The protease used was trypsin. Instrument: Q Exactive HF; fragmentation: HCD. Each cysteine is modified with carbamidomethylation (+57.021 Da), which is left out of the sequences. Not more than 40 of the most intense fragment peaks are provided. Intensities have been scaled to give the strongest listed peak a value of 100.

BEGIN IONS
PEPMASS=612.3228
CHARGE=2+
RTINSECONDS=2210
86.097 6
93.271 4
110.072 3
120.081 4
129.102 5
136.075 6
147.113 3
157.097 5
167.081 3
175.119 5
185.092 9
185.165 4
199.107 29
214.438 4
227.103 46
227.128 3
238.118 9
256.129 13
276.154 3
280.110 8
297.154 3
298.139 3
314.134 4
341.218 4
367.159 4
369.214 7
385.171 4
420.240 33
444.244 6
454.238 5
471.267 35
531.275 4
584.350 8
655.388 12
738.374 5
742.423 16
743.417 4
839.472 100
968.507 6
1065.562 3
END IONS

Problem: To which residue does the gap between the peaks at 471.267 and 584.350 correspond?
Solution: Gap: 113.083 | Match: leucine or isoleucine (L/I) | Residue mass: 113.084

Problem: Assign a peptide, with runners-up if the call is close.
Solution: {"ASPEPSALPAQR": "99%"}

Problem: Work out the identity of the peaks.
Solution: imm. L/I 86.10; int SP-CO 157.10; int SP-H2O 167.08; y1 175.12; int SP 185.09; int PE-CO 199.11; int PE 227.10; b3-H2O 238.12; b3 256.13; int PAQ 297.15; int SPE 314.13; b4-H2O 367.16; int PSAL 369.21; b4 385.17; y8++ 420.24; y4-NH3 454.24; y4 471.27; y5 584.35; y6 655.39; y7 742.42; y8 839.47; y9 968.51; y10 1065.56

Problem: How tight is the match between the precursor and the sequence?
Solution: Calculated m/z 612.3226 implies an error of +0.4 ppm.

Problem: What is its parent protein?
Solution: Membrane-associated phosphatidylinositol transfer protein 1 (Pitpnm1, O35954, Mus musculus), residues 620 to 631.

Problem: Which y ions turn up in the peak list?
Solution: y1, y4, y5, y6, y7, y8, y9 and y10.

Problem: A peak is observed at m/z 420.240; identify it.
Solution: Assignment for m/z 420.240: y8++, i.e. the last 8 residues (PSALPAQR), charge 2+.